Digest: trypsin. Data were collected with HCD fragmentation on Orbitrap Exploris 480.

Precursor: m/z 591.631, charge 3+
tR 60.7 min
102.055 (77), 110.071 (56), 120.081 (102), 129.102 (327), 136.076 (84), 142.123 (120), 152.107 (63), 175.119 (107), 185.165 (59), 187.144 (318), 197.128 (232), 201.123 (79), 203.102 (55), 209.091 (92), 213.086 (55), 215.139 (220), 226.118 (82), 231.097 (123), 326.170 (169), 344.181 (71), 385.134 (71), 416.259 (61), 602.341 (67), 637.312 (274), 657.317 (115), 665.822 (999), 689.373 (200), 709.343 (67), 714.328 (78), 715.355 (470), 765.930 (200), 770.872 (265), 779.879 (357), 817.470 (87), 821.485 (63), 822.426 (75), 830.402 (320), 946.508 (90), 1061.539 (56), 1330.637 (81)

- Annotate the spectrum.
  {"175.119": "y1", "416.259": "y3", "602.341": "y4", "689.373": "y5", "817.470": "y6", "946.508": "y7", "1061.539": "y8", "637.312": "y10²⁺", "1330.637": "y11", "665.822": "y11²⁺", "715.355": "y12²⁺", "779.879": "y13²⁺", "830.402": "y14²⁺", "215.139": "b2", "344.181": "b3", "770.872": "y13-H2O²⁺", "197.128": "b2-H2O", "326.170": "b3-H2O", "187.144": "a2", "203.102": "int(TE-CO)", "213.086": "int(PD)", "231.097": "int(TE)", "385.134": "int(GPDD)", "102.055": "imm(E)"}

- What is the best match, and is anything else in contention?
  * LTEVGPDDEKSWLQR (confidence 99%)